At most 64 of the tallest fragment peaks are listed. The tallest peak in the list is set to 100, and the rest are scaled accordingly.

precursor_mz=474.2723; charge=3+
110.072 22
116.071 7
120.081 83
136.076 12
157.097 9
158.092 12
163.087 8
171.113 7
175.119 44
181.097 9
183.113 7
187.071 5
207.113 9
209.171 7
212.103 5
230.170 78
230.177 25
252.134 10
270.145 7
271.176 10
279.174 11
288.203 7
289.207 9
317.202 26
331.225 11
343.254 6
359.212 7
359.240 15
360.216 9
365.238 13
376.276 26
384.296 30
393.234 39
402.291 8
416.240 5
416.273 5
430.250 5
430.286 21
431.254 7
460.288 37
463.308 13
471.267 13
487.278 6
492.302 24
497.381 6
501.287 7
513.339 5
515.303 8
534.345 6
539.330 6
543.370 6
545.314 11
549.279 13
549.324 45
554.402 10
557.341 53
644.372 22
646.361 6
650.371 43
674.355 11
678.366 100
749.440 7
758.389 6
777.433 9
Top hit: [+229.1629]-YVGEVSPTALR (confidence 99%)
Modifications: a TMT 6/10/11-plex tag on the N-terminus
Molecular formula: C61[13C]4H106N15[15N]O19
Calculated monoisotopic mass: 1419.7925 Da
Precursor error: +1.8 ppm
Intensity explained: 56%
Backbone bonds with an ion: 10 of 10
Precursor neutral mass: 1419.795 Da
Termini: one end was not made by the enzyme
Order not shown by the fragments: none
Matched peaks: imm. Y = 136.076, internal-VG = 157.097, y1-NH3 = 158.092, y1 = 175.119, internal-GE = 187.071, whole tag = 230.170, internal-PTA-H2O = 252.134, internal-PTA = 270.145, y2-NH3 = 271.176, y5(2+) = 279.174, y2 = 288.203, y3 = 359.240, a1 = 365.238, b1 = 393.234, y4 = 460.288, b2 = 492.302, y5-H2O = 539.330, b3 = 549.324, y5 = 557.341, y6 = 644.372, a4 = 650.371, b4 = 678.366, a5 = 749.440, b5 = 777.433

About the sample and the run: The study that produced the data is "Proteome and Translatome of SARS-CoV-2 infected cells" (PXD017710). This sample is of Homo sapiens origin. Recorded for this sample: run type: fraction series; material: cells; fraction: 3. Protease used: trypsin. Acquisition: HCD on Q Exactive HF.